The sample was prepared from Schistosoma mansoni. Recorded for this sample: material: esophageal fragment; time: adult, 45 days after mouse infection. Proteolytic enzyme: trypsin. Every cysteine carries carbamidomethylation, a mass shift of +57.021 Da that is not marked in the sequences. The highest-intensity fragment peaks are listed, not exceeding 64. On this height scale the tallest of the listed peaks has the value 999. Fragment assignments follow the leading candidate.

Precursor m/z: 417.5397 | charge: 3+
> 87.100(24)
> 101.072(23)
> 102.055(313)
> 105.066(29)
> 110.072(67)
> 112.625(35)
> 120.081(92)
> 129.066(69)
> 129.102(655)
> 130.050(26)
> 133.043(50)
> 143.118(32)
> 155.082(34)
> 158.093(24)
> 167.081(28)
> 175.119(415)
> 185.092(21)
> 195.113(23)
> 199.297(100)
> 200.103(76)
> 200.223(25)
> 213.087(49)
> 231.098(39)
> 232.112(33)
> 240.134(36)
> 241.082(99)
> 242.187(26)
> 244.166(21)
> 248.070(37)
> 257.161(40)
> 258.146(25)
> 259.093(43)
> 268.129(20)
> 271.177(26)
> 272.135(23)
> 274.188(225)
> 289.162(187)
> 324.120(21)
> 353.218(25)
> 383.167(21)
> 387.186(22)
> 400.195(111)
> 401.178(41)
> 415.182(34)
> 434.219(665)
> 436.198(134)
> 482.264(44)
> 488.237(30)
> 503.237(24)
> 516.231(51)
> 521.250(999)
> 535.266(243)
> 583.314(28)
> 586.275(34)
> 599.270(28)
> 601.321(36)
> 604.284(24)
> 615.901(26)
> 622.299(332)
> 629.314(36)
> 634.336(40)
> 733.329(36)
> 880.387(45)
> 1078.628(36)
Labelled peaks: 175.119 (y1 +R), 274.188 (y2 +V), 434.219 (y3 +C), 521.250 (y4 +S), 622.299 (y5 +T), 880.387 (y7 +EE), 242.187 (b2 +LK), 629.314 (b5 +EEE), 158.093 (y1-NH3), 257.161 (y2-NH3), 503.237 (y4-H2O), 604.284 (y5-H2O), 733.329 (y6-H2O), 353.218 (b3-H2O), 482.264 (b4-H2O), 400.195 (b7-H2O++), 601.321 (a5), 213.087 (int. ET-H2O), 231.098 (int. ET), 240.134 (int. KE-H2O), 241.082 (int. EE-H2O), 248.070 (int. SC), 258.146 (int. KE), 259.093 (int. EE), 387.186 (int. KEE), 516.231 (int. KEEE), 102.055 (immonium E), 133.043 (immonium C(cam))
Possible identities:
- LKEEETSCVR: 98%
Modified residues: only the fixed ones
Chemical formula: C50H87N15O20S
Theoretical neutral mass: 1249.5973 Da
Precursor error: +0.0 ppm
Backbone bonds with an ion: 7 of 9
Source protein: Transmembrane protein (A0A5K4F4A3)
Residues: 32-41
Residues whose order the peaks leave open: L1-K2